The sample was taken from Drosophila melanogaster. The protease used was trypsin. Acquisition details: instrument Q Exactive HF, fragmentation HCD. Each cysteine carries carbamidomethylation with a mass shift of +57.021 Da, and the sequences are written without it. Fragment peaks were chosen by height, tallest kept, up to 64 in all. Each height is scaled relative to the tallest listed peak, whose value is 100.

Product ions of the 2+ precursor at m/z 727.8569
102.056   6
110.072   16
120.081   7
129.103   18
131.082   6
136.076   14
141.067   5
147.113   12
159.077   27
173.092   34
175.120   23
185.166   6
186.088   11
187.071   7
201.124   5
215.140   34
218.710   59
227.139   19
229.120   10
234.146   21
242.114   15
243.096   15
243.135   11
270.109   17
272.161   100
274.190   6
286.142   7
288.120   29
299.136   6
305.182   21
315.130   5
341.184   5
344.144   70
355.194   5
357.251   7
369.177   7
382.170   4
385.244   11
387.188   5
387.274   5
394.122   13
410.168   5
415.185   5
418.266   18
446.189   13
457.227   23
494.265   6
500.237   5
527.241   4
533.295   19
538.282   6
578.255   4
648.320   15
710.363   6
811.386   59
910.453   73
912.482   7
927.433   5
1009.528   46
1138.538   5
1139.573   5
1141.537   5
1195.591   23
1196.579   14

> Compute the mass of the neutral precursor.
M = (m/z − 1.00728) × 2 = 1453.699 Da.

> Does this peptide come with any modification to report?
None.

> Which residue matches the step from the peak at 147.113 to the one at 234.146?
The observed gap, 87.033, agrees with the residue mass of serine (S), 87.032.

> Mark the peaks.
{"imm(E)": 102.056, "y1-18": 129.103, "a2": 131.082, "imm(Y)": 136.076, "b2-18": 141.067, "y1": 147.113, "b2": 159.077, "y2": 234.146, "b3-18": 242.114, "internal TGE-18": 270.109, "internal LAS": 272.161, "internal GEV": 286.142, "internal TGE": 288.120, "b4-18": 299.136, "y3": 305.182, "internal DDL": 344.144, "internal TGEV": 387.188, "internal YDD": 394.122, "internal DDLA": 415.185, "y4": 418.266, "b5": 446.189, "b6-18": 527.241, "y5": 533.295, "y6": 648.320, "y7": 811.386, "y8": 910.453, "y9": 1009.528, "y11": 1195.591}

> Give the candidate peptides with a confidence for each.
ASTGEVVYDDLASK
Estimated probability: 99%

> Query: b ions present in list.
b2 and b5.

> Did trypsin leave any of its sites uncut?
Count: 0.

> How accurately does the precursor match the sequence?
With a calculated m/z of 727.8541, the error comes to +3.8 ppm.